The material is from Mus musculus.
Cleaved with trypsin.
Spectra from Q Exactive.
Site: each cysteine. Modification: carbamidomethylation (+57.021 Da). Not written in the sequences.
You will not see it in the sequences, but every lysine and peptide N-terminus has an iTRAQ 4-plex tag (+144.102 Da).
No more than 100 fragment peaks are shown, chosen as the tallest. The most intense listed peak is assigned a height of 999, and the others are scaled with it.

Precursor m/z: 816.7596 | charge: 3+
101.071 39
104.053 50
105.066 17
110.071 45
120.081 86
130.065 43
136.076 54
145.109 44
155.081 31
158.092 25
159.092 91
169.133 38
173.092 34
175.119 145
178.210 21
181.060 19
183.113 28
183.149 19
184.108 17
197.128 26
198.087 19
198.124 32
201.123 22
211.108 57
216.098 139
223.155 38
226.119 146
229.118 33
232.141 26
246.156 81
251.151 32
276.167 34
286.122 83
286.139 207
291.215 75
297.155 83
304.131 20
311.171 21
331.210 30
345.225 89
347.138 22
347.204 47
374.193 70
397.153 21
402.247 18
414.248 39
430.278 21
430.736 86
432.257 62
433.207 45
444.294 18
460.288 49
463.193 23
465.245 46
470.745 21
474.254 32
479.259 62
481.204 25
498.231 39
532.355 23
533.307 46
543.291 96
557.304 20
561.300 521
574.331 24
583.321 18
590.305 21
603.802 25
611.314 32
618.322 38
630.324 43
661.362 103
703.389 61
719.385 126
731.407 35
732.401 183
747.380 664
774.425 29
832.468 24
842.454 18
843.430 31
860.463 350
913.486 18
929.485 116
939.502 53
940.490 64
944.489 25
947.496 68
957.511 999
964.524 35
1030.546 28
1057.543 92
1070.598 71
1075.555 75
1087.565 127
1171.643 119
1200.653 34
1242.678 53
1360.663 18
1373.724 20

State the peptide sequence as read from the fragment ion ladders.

Precursor m/z = 816.7596, charge = 3+, neutral mass = 2447.257 Da.

The y series is read from the C-terminus and starts from water plus a proton (19.018):
y1 175.119: +156.101 = R
y2 276.167: +101.048 = T
y3 347.204: +71.037 = A
y4 460.288: +113.084 = L/I
y5 574.331: +114.043 = N
y6 661.362: +87.031 = S
y7 732.401: +71.039 = A
y9 957.511: +225.110 = a gap consistent with P + Q
y10 1070.598: +113.087 = L/I
y11 1171.643: +101.045 = T
y12 1242.678: +71.035 = A
y13 1373.724: +131.046 = M
Subtract the last y ion from the whole peptide (MH+): 1074.54 = unidentified residues

The b series is read from the N-terminus and starts from a proton (1.007):
b1 246.156: +245.149 = T with the terminal +144.10
b2 345.225: +99.069 = V
b3 432.257: +87.032 = S
b4 561.300: +129.043 = E
b5 747.380: +186.080 = W
b6 860.463: +113.083 = L/I
b7 947.496: +87.033 = S
b8 1075.555: +128.059 = Q

So far the sequence reads TVSEWLSQMATL<225.110>ASNLATR, with masses in place of the unread parts. L = Leu or Ile.

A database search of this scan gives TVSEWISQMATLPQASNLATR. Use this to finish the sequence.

The gap of 225.110 is PQ, calculated 225.111.
Total: 2447.260 Da calculated, 2447.257 Da from the precursor.

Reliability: confident, 99%
Peak identities: y1 = 175.119 | y2 = 276.167 | y3 = 347.204 | y4 = 460.288 | y5 = 574.331 | y6 = 661.362 | y7 = 732.401 | y8++ = 430.736 | y9 = 957.511 | y9++ = 479.259 | y10 = 1070.598 | y11 = 1171.643 | y12 = 1242.678 | y13 = 1373.724 | y17++ = 944.489 | b1 = 246.156 | b2 = 345.225 | b3 = 432.257 | b4 = 561.300 | b5 = 747.380 | b6 = 860.463 | b7 = 947.496 | b8 = 1075.555 | y1-NH3 = 158.092 | y5-NH3 = 557.304 | y8-NH3 = 843.430 | y9-H2O = 939.502 | y9-NH3 = 940.490 | y9-NH3++ = 470.745 | b3-H2O = 414.248 | b4-H2O = 543.291 | b6-H2O = 842.454 | b7-H2O = 929.485 | b8-H2O = 1057.543 | b11-H2O = 1360.663 | a4 = 533.307 | a5 = 719.385 | a6 = 832.468 | int AT-H2O = 155.081 | int AT = 173.092 | int IS-H2O = 183.113 | int SQ-H2O = 198.087 | int PQ-CO = 198.124 | int IS = 201.123 | int SQ = 216.098 | int PQ = 226.119 | int MAT-H2O = 286.122 | int PQA = 297.155 | int MAT = 304.131 | int SQM = 347.138 | int PQASN = 498.231 | int PQASNL = 611.314 | immonium Q = 101.071 | immonium M = 104.053 | immonium W = 159.092 | cleaved tag = 145.109